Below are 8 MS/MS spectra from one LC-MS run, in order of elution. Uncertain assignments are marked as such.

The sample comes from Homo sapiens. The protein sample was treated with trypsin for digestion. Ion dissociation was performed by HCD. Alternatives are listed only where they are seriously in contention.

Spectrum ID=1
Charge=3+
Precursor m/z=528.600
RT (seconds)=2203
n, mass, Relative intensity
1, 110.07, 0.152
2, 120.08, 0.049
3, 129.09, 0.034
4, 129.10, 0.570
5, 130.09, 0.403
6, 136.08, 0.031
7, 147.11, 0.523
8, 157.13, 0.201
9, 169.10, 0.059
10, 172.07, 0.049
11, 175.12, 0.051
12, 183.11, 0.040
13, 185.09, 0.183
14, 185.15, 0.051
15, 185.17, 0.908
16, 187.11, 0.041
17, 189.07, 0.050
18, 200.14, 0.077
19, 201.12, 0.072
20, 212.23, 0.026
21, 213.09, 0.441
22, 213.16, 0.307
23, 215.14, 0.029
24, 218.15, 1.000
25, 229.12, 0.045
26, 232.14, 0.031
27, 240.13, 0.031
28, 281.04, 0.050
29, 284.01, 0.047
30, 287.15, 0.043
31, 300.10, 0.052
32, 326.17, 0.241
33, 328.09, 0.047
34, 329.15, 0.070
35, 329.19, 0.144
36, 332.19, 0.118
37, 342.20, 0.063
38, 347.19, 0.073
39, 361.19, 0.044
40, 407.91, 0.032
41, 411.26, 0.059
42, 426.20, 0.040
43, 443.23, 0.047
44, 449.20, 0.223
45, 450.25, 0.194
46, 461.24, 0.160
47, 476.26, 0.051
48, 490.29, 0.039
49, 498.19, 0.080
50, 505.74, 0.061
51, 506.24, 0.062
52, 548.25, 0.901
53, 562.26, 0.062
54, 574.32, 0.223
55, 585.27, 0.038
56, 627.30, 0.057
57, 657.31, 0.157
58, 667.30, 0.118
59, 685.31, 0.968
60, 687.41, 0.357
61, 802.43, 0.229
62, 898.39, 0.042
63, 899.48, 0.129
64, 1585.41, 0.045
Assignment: FREDHPDLIQ(+0.98)NAK - 0.80; alternatively FREDHPDLIQN(+0.98)AK - 0.20
Too few site-determining ions to place the modification firmly.
Fragment matches for the leading candidate:
147.11 y1
218.15 y2
332.19 y3
461.24 y4
574.32 y5
687.41 y6
802.43 y7
899.48 y8
450.25 y8++
548.25 b4
685.31 b5
449.20 b7++
505.74 b8++
129.10 y1-H2O
130.09 y1-NH3
200.14 y2-H2O
201.12 y2-NH3
443.23 y4-H2O
287.15 b2-NH3
667.30 b5-H2O
657.31 a5
185.09 internal PD-CO
213.09 internal PD
229.12 internal DL
326.17 internal PDL
342.20 internal DLI
110.07 Imm-H
120.08 Imm-F
506.24 b8++ iso1

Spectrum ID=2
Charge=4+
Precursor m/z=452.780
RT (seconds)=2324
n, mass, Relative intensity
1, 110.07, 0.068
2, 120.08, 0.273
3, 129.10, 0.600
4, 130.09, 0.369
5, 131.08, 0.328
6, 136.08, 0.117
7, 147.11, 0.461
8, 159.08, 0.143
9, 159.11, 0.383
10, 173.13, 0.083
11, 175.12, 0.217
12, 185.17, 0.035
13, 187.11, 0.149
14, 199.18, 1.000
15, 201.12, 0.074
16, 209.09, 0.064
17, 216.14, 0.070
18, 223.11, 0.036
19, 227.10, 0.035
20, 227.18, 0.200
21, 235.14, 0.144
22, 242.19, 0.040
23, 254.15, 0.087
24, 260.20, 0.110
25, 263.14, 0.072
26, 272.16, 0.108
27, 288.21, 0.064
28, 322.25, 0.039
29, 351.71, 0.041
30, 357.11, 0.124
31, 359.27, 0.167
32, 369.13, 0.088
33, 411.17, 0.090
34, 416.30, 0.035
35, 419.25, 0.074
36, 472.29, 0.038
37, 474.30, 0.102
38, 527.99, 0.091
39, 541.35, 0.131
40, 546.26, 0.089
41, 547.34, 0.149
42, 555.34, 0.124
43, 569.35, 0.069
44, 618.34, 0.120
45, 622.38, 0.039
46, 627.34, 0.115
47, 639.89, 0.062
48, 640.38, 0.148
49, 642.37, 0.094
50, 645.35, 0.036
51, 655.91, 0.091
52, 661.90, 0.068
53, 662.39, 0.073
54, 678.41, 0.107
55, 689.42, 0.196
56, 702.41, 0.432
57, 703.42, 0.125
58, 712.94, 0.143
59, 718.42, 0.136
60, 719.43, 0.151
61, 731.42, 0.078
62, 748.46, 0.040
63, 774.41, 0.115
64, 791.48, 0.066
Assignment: LLSALIRHSKSKDVIK - 0.90
Backbone bonds with an ion: 7 of 15
Fragment matches:
147.11 y1
260.20 y2
359.27 y3
474.30 y4
689.42 y6
655.91 y11++
791.48 y14++
527.99 y14+++
227.18 b2
129.10 y1-H2O
130.09 y1-NH3
242.19 y2-H2O
703.42 y12-H2O++
199.18 a2
254.15 internal LSA-H2O
272.16 internal LSA
110.07 Imm-H

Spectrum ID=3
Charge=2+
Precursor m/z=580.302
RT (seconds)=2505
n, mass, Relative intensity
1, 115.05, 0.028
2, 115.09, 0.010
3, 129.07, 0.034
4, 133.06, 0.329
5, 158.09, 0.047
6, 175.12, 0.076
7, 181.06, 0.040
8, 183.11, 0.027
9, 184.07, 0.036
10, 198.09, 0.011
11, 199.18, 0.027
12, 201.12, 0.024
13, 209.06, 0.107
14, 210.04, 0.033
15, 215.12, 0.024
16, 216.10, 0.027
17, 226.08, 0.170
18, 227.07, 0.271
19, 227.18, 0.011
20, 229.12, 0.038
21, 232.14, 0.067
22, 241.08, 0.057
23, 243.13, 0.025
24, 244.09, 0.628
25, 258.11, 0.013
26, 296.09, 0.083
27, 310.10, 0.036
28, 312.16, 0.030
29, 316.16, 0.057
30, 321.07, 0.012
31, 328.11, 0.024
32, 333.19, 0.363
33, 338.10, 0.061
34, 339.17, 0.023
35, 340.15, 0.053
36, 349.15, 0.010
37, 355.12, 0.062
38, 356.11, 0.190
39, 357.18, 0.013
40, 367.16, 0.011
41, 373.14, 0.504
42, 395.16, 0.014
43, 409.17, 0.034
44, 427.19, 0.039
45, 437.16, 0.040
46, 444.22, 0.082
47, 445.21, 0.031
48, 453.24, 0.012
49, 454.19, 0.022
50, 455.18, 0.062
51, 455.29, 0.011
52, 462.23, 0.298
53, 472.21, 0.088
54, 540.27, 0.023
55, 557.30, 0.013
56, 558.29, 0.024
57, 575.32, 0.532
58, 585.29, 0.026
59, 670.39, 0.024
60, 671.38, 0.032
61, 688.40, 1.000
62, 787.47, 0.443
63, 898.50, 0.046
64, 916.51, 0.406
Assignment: DQEVLLQ(+0.98)TGR - 0.99
Backbone bonds with an ion: 8 of 9
Fragment matches:
175.12 y1
232.14 y2
333.19 y3
462.23 y4
575.32 y5
688.40 y6
787.47 y7
916.51 y8
244.09 b2
373.14 b3
472.21 b4
585.29 b5
158.09 y1-NH3
215.12 y2-NH3
316.16 y3-NH3
444.22 y4-H2O
557.30 y5-H2O
558.29 y5-NH3
670.39 y6-H2O
671.38 y6-NH3
898.50 y8-H2O
226.08 b2-H2O
227.07 b2-NH3
355.12 b3-H2O
356.11 b3-NH3
454.19 b4-H2O
455.18 b4-NH3
216.10 a2
199.18 internal LL-CO
201.12 internal EV-CO
227.18 internal LL
229.12 internal EV
243.13 internal LQ(+0.98)
258.11 internal QE
339.17 internal QEV-H2O
357.18 internal QEV
455.29 internal EVLL

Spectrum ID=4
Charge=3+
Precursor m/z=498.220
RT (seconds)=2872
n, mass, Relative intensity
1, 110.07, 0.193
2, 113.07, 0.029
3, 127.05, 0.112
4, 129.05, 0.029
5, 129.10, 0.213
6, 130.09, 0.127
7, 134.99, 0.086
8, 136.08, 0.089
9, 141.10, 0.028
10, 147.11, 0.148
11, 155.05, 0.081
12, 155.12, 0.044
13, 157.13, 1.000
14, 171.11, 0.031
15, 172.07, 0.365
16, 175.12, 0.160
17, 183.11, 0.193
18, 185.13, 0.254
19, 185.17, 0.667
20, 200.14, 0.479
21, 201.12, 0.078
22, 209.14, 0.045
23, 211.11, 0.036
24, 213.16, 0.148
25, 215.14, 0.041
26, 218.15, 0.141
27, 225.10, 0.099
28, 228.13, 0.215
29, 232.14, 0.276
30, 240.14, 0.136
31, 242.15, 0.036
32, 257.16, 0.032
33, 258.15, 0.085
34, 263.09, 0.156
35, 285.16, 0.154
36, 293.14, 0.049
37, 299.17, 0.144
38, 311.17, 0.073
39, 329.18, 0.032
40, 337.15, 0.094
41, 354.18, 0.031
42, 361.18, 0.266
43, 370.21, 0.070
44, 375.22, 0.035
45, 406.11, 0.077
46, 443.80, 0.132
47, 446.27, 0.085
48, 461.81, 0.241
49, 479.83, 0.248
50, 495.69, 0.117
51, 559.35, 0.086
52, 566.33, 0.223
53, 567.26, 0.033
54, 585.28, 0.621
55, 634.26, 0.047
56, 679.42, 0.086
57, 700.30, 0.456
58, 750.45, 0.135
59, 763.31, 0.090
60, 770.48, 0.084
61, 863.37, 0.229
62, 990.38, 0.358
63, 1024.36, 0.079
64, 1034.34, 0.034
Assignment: ALGN(+0.98)IC(+57.02)YDSHEGR - 0.99
Backbone bonds with an ion: 8 of 12
Fragment matches:
175.12 y1
232.14 y2
361.18 y3
585.28 y5
293.14 y5++
700.30 y6
863.37 y7
185.13 b2
242.15 b3
567.26 y5-H2O
157.13 a2
110.07 Imm-H
136.08 Imm-Y

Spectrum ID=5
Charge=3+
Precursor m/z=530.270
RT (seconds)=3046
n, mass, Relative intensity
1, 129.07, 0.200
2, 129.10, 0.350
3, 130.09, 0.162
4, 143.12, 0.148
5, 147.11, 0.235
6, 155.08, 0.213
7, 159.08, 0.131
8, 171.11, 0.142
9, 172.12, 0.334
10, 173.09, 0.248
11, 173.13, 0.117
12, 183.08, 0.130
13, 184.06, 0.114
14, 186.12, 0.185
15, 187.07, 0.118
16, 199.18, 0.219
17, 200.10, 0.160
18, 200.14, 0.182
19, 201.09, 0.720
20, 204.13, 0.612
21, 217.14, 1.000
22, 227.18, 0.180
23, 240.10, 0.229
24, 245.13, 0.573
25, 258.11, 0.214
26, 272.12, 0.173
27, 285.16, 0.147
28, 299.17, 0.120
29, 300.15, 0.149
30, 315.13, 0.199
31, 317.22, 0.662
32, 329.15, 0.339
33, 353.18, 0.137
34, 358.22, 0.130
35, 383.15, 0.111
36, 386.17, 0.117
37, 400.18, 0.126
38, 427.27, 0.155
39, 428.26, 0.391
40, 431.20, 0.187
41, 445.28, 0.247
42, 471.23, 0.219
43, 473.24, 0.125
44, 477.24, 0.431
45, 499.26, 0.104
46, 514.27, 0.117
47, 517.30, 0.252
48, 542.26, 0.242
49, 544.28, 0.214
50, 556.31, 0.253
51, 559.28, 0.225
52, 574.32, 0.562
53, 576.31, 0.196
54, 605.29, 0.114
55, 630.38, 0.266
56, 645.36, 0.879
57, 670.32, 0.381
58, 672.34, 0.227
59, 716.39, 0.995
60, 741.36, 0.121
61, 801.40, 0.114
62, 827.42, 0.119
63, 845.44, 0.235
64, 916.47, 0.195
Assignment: MLIDAQAEAAEQLGK at M+1 - 0.65; alternatively MLIDAQ(+0.98)AEAAEQLGK - 0.25
Deamidation and a 13C precursor both add about 1 Da.
Fragment matches for the leading candidate:
147.11 y1
204.13 y2
317.22 y3
445.28 y4
574.32 y5
645.36 y6
716.39 y7
845.44 y8
916.47 y9
245.13 b2
358.22 b3
473.24 b4
544.28 b5
672.34 b6
129.10 y1-H2O
130.09 y1-NH3
186.12 y2-H2O
427.27 y4-H2O
428.26 y4-NH3
556.31 y5-H2O
827.42 y8-H2O
217.14 a2
143.12 internal LG-CO
159.08 internal DA-CO
171.11 internal LG
173.09 internal AE-CO
183.08 internal AE-H2O
187.07 internal DA
199.18 internal LI-CO
200.10 internal AQ
201.09 internal AE
227.18 internal LI
240.10 internal EQ-H2O
258.11 internal EQ
272.12 internal AEA
299.17 internal QLG
300.15 internal IDA
315.13 internal DAQ
329.15 internal QAE
386.17 internal DAQA
400.18 internal AQAE

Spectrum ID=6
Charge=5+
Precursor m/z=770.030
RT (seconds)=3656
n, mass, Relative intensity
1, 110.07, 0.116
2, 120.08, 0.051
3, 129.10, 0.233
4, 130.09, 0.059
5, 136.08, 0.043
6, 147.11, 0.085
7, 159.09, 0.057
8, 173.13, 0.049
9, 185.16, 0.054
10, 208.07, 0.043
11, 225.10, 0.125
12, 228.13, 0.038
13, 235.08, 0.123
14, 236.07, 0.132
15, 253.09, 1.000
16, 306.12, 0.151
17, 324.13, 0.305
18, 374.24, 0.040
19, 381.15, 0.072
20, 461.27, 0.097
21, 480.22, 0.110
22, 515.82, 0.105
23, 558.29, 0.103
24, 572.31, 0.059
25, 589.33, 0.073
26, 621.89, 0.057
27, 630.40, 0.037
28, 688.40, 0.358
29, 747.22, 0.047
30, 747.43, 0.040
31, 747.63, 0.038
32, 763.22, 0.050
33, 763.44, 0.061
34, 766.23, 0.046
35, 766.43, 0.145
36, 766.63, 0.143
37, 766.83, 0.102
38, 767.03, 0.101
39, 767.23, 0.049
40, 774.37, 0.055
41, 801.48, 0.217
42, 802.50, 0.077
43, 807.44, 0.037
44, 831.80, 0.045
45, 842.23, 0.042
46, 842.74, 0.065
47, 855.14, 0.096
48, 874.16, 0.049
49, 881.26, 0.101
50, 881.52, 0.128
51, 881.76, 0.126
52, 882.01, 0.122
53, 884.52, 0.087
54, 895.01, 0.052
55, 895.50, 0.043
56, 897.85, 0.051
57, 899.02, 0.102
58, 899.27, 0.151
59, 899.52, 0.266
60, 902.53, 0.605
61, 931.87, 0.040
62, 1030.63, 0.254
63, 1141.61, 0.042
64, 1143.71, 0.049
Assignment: DHAGVMGESNRLLSALIRHSKSKDVIKTIVQSGGIK at M+1 - 0.90
Backbone bonds with an ion: 14 of 35
Fragment matches:
147.11 y1
374.24 y4
461.27 y5
589.33 y6
688.40 y7
801.48 y8
902.53 y9
1030.63 y10
515.82 y10++
1143.71 y11
621.89 y12++
253.09 b2
324.13 b3
381.15 b4
480.22 b5
129.10 y1-H2O
130.09 y1-NH3
572.31 y6-NH3
884.52 y9-H2O
235.08 b2-H2O
306.12 b3-H2O
225.10 a2
766.23 prec-H2O^5
228.13 internal VQ
110.07 Imm-H
766.43 prec-H2O^5 iso1
766.63 prec-H2O^5 iso2
766.83 prec-H2O^5 iso3

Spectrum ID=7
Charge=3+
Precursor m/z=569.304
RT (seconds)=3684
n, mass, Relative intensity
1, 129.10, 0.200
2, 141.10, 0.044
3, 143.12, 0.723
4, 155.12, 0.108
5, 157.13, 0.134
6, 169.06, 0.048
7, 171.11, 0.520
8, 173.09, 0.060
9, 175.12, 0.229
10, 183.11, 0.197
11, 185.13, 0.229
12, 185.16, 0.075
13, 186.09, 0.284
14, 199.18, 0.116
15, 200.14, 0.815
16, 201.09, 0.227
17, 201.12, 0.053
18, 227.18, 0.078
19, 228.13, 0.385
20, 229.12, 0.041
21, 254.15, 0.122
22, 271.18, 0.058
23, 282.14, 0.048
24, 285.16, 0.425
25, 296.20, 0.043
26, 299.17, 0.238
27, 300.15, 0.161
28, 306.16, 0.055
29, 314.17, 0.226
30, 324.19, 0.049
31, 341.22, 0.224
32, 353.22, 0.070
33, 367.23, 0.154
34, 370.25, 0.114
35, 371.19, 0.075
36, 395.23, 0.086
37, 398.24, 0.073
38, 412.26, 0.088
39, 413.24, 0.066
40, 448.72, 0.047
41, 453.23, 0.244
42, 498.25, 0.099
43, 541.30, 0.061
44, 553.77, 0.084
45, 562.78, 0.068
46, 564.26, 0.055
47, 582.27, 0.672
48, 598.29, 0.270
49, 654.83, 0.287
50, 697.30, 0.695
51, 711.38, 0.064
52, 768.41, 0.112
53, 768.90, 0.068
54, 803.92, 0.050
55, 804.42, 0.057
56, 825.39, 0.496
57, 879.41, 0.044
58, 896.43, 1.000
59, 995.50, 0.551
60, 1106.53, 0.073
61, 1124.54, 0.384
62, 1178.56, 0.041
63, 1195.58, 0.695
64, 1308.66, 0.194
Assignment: VANIIAEVAKN(+0.98)EFMR - 0.99
Backbone bonds with an ion: 14 of 14
Fragment matches:
175.12 y1
306.16 y2
453.23 y3
582.27 y4
697.30 y5
825.39 y6
896.43 y7
448.72 y7++
995.50 y8
498.25 y8++
1124.54 y9
562.78 y9++
1195.58 y10
598.29 y10++
1308.66 y11
654.83 y11++
711.38 y12++
803.92 y14++
171.11 b2
285.16 b3
398.24 b4
564.26 y4-H2O
879.41 y7-NH3
1106.53 y9-H2O
553.77 y9-H2O++
1178.56 y10-NH3
143.12 a2
370.25 a4
157.13 internal IA-CO
173.09 internal AE-CO
185.13 internal IA
186.09 internal AN
199.18 internal II-CO
200.14 internal AK
201.09 internal AE
201.12 internal EV-CO
227.18 internal II
228.13 internal NI
229.12 internal EV
282.14 internal AEV-H2O
299.17 internal ANI
300.15 internal AEV
314.17 internal IAE
341.22 internal NII
371.19 internal AEVA
412.26 internal ANII
804.42 y14++ iso1

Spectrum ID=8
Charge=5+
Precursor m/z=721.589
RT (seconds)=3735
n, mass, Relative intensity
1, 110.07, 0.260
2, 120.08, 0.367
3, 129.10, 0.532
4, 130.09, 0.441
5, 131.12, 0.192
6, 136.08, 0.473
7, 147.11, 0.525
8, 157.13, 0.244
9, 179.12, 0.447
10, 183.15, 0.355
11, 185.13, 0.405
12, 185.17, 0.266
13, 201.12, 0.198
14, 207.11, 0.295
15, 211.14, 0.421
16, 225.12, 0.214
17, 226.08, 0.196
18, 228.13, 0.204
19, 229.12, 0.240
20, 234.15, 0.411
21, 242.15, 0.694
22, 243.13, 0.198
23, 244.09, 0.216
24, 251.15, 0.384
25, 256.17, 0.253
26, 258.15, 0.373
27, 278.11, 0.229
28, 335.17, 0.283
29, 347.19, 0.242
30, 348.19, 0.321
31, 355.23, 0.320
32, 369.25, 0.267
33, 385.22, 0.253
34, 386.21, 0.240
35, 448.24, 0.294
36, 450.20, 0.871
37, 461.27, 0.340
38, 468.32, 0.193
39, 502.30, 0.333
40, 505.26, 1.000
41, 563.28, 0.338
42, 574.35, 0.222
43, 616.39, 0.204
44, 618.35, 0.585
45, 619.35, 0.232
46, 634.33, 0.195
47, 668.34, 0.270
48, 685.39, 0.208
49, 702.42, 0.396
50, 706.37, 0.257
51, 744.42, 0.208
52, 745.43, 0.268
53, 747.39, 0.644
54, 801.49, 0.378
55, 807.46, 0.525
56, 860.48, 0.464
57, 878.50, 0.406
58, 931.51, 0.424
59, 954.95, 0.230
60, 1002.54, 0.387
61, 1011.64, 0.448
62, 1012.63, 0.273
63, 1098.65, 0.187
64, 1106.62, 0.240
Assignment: HLVTM(+15.99)ATSEHVIMQNEALVALALIAALELGTAEK - 0.90
Backbone bonds with an ion: 13 of 33
Fragment matches:
147.11 y1
347.19 y3
448.24 y4
505.26 y5
618.35 y6
747.39 y7
860.48 y8
931.51 y9
1002.54 y10
251.15 b2
335.17 b6++
668.34 b12++
954.95 b17++
129.10 y1-H2O
130.09 y1-NH3
258.15 y2-H2O
256.17 internal ALA
355.23 internal ALVA
369.25 internal ALAL
110.07 Imm-H